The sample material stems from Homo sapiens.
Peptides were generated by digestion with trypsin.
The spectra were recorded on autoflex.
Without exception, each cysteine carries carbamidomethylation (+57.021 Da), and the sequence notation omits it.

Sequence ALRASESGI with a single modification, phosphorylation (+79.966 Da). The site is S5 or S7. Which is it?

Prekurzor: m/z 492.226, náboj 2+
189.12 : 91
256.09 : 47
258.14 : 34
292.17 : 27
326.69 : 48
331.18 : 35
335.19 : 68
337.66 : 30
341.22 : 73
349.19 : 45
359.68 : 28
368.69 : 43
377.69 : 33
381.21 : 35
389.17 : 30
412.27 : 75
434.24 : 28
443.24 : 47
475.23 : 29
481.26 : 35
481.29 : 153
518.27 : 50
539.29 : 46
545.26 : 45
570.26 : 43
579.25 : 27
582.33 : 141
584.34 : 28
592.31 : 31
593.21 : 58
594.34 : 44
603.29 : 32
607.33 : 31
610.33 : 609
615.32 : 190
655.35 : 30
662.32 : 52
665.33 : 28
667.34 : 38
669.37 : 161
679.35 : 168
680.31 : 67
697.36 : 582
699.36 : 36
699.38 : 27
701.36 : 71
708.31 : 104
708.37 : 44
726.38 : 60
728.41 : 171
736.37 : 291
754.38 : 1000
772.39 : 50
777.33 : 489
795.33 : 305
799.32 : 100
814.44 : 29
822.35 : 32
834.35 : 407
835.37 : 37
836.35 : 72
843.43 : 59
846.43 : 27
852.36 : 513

It is on S5, making the peptide ALRAS(ph)ESGI. S5 fits b5 at 579.25 and b6 at 708.31; the alternative, S7, fails to.

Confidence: confident
Peak assignments:
189.12	y2
258.14	y3-H2O
341.22	b3
349.19	b7-H3PO4++
377.69	b8-H3PO4++
389.17	b7-H2O++
412.27	b4
443.24	p-H3PO4++
481.29	b5-H3PO4
545.26	y6-H3PO4
579.25	b5
610.33	b6-H3PO4
680.31	a6
697.36	b7-H3PO4
701.36	y7-H3PO4
708.31	b6
754.38	b8-H3PO4
777.33	b7-H2O
795.33	b7
799.32	y7
814.44	y8-H3PO4
834.35	b8-H2O
852.36	b8